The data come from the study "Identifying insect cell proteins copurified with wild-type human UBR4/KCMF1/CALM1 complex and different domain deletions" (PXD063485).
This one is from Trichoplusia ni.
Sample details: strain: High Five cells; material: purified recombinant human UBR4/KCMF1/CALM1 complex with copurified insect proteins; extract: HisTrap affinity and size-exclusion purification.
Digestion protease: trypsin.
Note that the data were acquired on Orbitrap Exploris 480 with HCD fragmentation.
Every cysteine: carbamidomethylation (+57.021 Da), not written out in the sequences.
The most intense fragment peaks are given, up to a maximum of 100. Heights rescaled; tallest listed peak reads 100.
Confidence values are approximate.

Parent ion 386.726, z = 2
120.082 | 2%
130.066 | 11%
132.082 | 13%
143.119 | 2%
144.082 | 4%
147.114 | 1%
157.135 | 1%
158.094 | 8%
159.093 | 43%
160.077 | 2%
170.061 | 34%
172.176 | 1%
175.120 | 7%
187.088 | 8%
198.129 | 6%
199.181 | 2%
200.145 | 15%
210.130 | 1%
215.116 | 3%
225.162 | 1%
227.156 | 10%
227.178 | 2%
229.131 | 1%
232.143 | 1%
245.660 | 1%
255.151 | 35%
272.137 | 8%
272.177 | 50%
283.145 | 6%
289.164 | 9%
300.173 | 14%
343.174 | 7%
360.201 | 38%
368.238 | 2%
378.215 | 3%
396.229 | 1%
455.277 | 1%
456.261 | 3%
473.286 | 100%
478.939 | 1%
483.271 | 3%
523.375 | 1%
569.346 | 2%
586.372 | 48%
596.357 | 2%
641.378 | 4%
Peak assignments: 175.12 = y1, 232.14 = y2, 289.16 = y3, 360.20 = y4, 473.29 = y5, 586.37 = y6, 300.17 = b2, 158.09 = y1-NH3, 215.12 = y2-NH3, 272.14 = y3-NH3, 343.17 = y4-NH3, 456.26 = y5-NH3, 569.35 = y6-NH3, 272.18 = a2, 378.22 = p-NH3++, 199.18 = internal LL-CO, 227.18 = internal LL, 159.09 = immonium W
Best match: WLLAGGR
Estimated confidence: confident, 99%
Next best: none found
Elemental formula: C36H57N11O8; Share of listed intensity explained: 67%; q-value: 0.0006; Source protein: E3 ubiquitin-protein ligase (LOC113498820, A0A7E5W2M6); Residues: 58-64; Stretches of unproven order: none